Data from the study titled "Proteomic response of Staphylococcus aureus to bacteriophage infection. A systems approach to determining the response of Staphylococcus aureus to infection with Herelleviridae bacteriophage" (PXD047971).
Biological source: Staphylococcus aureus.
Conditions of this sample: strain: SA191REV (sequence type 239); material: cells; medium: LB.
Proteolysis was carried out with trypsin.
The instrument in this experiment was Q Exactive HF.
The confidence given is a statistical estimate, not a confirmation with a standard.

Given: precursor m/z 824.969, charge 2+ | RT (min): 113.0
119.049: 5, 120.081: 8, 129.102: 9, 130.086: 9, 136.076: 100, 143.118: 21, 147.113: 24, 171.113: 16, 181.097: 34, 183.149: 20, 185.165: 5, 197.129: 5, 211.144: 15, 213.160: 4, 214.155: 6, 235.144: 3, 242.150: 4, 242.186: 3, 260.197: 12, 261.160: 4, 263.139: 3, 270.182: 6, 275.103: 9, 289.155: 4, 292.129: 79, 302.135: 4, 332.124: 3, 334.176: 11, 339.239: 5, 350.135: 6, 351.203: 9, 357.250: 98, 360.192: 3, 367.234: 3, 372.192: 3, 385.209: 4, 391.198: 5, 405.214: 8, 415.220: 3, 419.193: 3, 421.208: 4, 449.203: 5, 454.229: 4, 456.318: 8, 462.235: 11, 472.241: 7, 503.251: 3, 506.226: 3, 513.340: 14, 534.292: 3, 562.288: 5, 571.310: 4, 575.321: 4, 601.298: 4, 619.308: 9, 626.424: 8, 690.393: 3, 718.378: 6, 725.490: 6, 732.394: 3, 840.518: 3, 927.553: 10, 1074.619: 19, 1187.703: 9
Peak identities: 147.11 (y1) | 260.20 (y2) | 357.25 (y3) | 456.32 (y4) | 513.34 (y5) | 626.42 (y6) | 725.49 (y7) | 840.52 (y8) | 927.55 (y9) | 1074.62 (y10) | 1187.70 (y11) | 171.11 (b2) | 334.18 (b3) | 462.24 (b4) | 575.32 (b5) | 129.10 (y1-H2O) | 130.09 (y1-NH3) | 242.19 (y2-H2O) | 339.24 (y3-H2O) | 143.12 (a2) | 183.15 (int(PL-CO)) | 185.17 (int(VL-CO)) | 197.13 (int(VP)) | 211.14 (int(PL)) | 213.16 (int(VL)) | 214.16 (int(QI-CO)) | 235.14 (int(VY-CO)) | 242.15 (int(QI)) | 261.16 (int(IF)) | 263.14 (int(VY)) | 270.18 (int(VLG)) | 292.13 (int(YQ)) | 302.14 (int(SDV)) | 332.12 (int(FSD-H2O)) | 350.14 (int(FSD)) | 367.23 (int(LGVP)) | 385.21 (int(DVLG)) | 391.20 (int(VYQ)) | 405.21 (int(YQI)) | 415.22 (int(SDVL)) | 449.20 (int(FSDV)) | 120.08 (immonium F) | 136.08 (immonium Y)
Match: AVYQIFSDVLGVPLK
ID confidence: 99%
PTMs: none
Formula: C79H125N17O21
Calculated monoisotopic mass: 1647.9236 Da
Bonds covered: 13 of 14
From protein: Cysteine--tRNA ligase (cysS, Q932G0)
Protein positions: 395-409
Measured neutral mass: 1647.923 Da
Order not shown by the fragments: A1-V2